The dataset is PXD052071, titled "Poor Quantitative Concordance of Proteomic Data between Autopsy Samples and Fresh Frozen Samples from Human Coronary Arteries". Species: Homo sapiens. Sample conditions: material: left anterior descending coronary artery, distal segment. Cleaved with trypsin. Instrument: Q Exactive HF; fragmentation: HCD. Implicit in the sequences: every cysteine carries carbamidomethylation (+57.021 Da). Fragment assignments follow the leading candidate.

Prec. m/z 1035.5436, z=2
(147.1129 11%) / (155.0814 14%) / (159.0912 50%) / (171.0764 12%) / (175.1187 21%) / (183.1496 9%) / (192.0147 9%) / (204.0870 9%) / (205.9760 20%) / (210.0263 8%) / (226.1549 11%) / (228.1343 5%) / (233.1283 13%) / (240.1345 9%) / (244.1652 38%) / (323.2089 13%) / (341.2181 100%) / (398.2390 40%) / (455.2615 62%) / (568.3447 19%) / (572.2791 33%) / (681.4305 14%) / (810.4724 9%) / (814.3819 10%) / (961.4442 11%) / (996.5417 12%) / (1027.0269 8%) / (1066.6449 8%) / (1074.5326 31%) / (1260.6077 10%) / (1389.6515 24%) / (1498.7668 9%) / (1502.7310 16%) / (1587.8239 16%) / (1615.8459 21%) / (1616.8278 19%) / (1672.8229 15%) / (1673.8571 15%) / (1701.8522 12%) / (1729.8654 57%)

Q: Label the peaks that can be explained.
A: 147.1129 -> y1 | 244.1652 -> y2 | 341.2181 -> y3 | 398.2390 -> y4 | 455.2615 -> y5 | 568.3447 -> y6 | 681.4305 -> y7 | 810.4724 -> y8 | 996.5417 -> y9 | 572.2791 -> b5 | 814.3819 -> b7 | 961.4442 -> b8 | 1074.5326 -> b9 | 1260.6077 -> b10 | 1389.6515 -> b11 | 1502.7310 -> b12 | 1729.8654 -> b15 | 226.1549 -> y2-H2O | 323.2089 -> y3-H2O | 1027.0269 -> precursor-NH3^2 | 155.0814 -> GP internal | 228.1343 -> IGG internal | 159.0912 -> W immonium

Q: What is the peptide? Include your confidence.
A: RVSNDNQFLWELIGGPPK 99%

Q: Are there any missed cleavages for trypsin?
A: 1 missed, following R1.

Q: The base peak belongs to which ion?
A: m/z 341.2181 is y3: the last 3 residues (PPK), charge 1+.

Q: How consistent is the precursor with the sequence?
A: From the calculated m/z, 1035.5420, an error of +1.6 ppm follows.